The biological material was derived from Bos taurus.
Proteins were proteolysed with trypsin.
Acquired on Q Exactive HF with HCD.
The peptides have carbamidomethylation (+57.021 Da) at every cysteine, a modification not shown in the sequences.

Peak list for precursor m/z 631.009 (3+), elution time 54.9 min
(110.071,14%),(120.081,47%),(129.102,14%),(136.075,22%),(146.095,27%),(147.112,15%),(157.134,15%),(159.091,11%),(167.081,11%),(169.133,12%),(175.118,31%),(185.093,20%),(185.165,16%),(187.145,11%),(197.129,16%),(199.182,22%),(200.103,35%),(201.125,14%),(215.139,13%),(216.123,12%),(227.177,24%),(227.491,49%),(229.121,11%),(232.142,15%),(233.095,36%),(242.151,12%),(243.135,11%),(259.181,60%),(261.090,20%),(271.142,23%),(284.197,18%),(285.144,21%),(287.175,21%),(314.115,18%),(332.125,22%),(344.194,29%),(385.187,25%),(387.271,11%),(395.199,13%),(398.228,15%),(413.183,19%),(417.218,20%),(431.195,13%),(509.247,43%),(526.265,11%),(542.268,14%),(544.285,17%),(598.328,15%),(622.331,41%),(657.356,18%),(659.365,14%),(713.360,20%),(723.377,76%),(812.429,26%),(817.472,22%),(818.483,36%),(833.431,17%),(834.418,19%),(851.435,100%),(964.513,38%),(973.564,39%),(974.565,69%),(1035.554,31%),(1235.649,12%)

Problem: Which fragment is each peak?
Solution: {"175.118": "y1", "232.142": "y2", "395.199": "y3", "509.247": "y4", "622.331": "y5", "723.377": "y6", "851.435": "y7", "964.513": "y8", "1035.554": "y9", "261.090": "b2", "332.125": "b3", "431.195": "b4", "544.285": "b5", "657.356": "b6", "833.431": "y7-H2O", "834.418": "y7-NH3", "417.218": "y7-H2O++", "314.115": "b3-H2O", "413.183": "b4-H2O", "526.265": "b5-H2O", "233.095": "a2", "187.145": "internal-TI-CO", "197.129": "internal-TI-H2O", "199.182": "internal-LI-CO", "200.103": "internal-AQ", "215.139": "internal-TI", "227.177": "internal-LI", "242.151": "internal-LQ", "271.142": "internal-AQA", "284.197": "internal-AVL", "136.075": "Y immonium"}

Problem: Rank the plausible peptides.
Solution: EMAVLIAQALQTINYGR
Assignment confidence: very strong, 99%
Could also be: none

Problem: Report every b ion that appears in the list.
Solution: b2, b3, b4, b5 and b6.

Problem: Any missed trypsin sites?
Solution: Missed sites: 0.